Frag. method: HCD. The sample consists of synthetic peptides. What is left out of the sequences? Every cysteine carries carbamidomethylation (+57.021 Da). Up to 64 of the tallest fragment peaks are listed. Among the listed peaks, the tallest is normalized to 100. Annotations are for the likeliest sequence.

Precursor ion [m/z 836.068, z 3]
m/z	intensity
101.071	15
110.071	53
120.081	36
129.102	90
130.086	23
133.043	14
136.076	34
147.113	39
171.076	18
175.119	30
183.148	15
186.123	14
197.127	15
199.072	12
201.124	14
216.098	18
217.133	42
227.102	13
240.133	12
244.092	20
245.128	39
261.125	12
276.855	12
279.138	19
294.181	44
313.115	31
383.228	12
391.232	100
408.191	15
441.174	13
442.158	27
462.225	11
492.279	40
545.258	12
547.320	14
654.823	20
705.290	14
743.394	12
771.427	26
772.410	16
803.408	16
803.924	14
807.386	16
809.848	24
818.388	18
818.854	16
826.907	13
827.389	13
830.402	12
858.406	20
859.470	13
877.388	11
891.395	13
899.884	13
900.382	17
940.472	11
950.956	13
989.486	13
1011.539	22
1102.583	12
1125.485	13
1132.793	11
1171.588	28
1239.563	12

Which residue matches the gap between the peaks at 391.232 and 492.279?
The difference is 101.047, which corresponds to threonine (T), residue mass 101.048.

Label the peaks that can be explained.
147.113 = y1, 294.181 = y2, 391.232 = y3, 492.279 = y4, 1011.539 = y9, 1171.588 = y10, 654.823 = y11 2+, 858.406 = y14 2+, 950.956 = y16 2+, 216.098 = b2, 129.102 = y1-H2O, 130.086 = y1-NH3, 199.072 = b2-NH3, 313.115 = b3-NH3, 441.174 = b4-H2O, 442.158 = b4-NH3, 818.854 = b14-NH3 2+, 899.884 = b15-H2O 2+, 900.382 = b15-NH3 2+, 101.071 = a1, 830.402 = precursor-NH3 3+, 186.123 = GK internal, 201.124 = VT internal, 217.133 = PF-CO internal, 244.092 = NE internal, 245.128 = PF internal, 408.191 = PFY internal, 110.071 = Imm-H, 120.081 = Imm-F, 133.043 = Imm-C(cam), 136.076 = Imm-Y

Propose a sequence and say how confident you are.
QSNEFGKPFYHCASYVVTPFK (confidence 99%)

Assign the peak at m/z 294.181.
The ion observed at m/z 294.181 is y2. It represents the last 2 residues (FK), charge 1+.

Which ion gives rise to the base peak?
The signal at m/z 391.232 corresponds to y3, namely the last 3 residues (PFK), charge 1+.